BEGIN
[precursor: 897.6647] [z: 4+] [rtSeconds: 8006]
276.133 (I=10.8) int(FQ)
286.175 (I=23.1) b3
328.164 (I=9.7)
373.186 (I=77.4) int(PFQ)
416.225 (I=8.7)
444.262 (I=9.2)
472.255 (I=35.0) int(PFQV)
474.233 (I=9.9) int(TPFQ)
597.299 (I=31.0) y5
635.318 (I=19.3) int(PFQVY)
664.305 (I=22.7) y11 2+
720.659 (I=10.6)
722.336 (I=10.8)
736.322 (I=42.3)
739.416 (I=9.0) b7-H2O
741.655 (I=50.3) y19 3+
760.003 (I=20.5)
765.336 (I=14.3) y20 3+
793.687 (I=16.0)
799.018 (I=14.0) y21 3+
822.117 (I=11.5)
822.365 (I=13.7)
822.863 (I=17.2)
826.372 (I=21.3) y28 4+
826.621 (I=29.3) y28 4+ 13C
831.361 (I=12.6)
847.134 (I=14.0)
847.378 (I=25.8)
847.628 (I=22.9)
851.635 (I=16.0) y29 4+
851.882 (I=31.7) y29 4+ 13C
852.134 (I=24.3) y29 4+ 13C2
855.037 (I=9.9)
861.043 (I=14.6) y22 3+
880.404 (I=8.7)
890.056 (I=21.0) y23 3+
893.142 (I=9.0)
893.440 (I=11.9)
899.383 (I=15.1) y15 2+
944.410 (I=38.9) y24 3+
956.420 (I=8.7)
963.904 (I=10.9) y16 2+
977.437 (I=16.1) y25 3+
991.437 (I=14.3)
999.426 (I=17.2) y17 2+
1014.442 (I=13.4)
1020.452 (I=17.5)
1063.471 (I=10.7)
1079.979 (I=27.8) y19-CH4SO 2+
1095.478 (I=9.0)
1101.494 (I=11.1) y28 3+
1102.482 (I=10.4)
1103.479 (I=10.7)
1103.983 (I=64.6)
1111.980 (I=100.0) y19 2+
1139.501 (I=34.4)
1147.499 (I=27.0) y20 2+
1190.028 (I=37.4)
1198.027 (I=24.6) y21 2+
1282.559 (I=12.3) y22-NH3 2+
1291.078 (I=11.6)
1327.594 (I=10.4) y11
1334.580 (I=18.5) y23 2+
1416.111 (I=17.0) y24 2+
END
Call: IATPFQVYSWTAPQAEHAM[Oxidation]DC[Carbamidomethyl]VRAEDAYTSR - 0.85
Molecular formula: C156H231N43O51S2
Precursor mass error: +1.4 ppm
Intensity explained: 61%
Order taken from the database: I1-A2, P4-Q6, P13-Q14, H17-D20, C21-D26, A27-R31

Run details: Species listed for the study: Homo sapiens and Mus musculus. Protease used: trypsin. The peptides were measured on Q Exactive.